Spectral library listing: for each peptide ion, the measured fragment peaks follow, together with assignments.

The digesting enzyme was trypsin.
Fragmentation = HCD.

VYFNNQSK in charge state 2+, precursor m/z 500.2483
84.044 7 Q-NH3 immonium
84.081 7 K-NH3 immonium
86.096 16
105.065 5
109.421 4
110.071 10
120.080 7 F immonium
129.101 24 y1-H2O
136.075 69 Y immonium
144.175 4
147.112 12 y1
158.091 7
175.118 16
178.250 14
178.266 5
183.113 12
198.428 5
211.107 5
234.145 10 y2
235.143 81 a2
251.206 5
262.118 7 int(FN)
263.138 15 b2
276.211 5
283.142 5
326.146 7
415.202 5
450.705 7
476.249 12 y4
483.222 7
561.299 23
590.289 25 y5
641.304 6
698.311 7
720.334 7 y6-NH3
737.357 100 y6
817.207 6
827.353 12
900.419 40 y7
How sure: near certain

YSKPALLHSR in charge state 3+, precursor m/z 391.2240
84.080 11 K-NH3 immonium
86.096 18 L/I immonium
102.055 3
110.071 5 H immonium
113.070 2
115.086 3
116.070 4
120.080 6
125.837 3
129.102 43
129.726 3
130.086 11
136.075 42 Y immonium
141.102 7
143.081 5
147.112 17
149.010 5
149.023 100
154.049 5
158.092 9 y1-NH3
159.076 4
159.112 9
167.033 19
169.096 11
171.076 6
171.112 4
173.128 5
175.118 52 y1
178.248 6
178.264 4
182.896 3
187.107 8
187.144 4
188.103 5
196.732 3
200.107 7 y3++
205.118 32
215.138 6
216.097 7
216.135 11
223.107 8 a2
226.120 4
242.517 3
248.160 4
262.151 10 y2
276.165 17
282.181 10 int(PAL)
311.148 8
338.182 4 int(LHS)
339.169 15
347.179 4
348.176 7
356.165 7
357.159 5
372.235 6
372.931 8
373.184 26
397.237 22 y7++
399.210 26 y3
485.526 4
512.294 16 y4
538.278 5
547.300 21
602.168 4
625.379 12 y5
650.336 8
696.413 10 y6
742.185 4
793.470 27 y7
How sure: near certain

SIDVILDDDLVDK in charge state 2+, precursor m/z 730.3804
93.207 7
93.575 8
97.673 10
101.070 14
106.892 9
110.071 9
116.069 11
120.081 34
120.620 10
120.630 11
128.107 17
129.102 31 y1-H2O
136.076 27
147.112 12 y1
159.091 12
163.672 14
173.128 100 a2
178.255 44
187.107 22 int(DV-CO)
199.107 13
201.123 52 b2
215.103 21 int(DV)
216.098 37
218.647 13
229.119 22 int(ID)
314.170 25
316.150 100 b3
328.187 29 int(IDV)
387.223 22 a4
415.218 44 b4
432.879 16
439.143 17
819.374 44 y7
932.461 89 y8
1045.543 90 y9
1145.600 32
1259.619 35 y11
1260.648 30
How sure: near certain

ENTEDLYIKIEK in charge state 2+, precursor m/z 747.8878
112.066 22
120.081 21
129.102 81 y1-H2O
130.085 30 y1-NH3
131.341 21
136.076 41 Y immonium
147.112 67 y1
148.195 26
175.119 33
178.247 31
178.807 25
200.139 40
216.097 59 a2
226.084 44 b2-H2O
226.115 43
228.134 95
244.093 39 b2
258.146 45 y2-H2O
276.154 60 y2
327.130 46 b3-H2O
336.357 30
341.220 58
482.469 39
517.335 77 y4
571.198 52 b5-H2O
630.416 49 y5
631.429 36
684.292 47
700.655 34
730.372 89
738.882 93 prec-H2O++
793.483 73 y6
840.479 62
927.503 44
1021.590 87 y8
1056.538 100
1155.603 33
1261.488 38
1268.717 63
How sure: near certain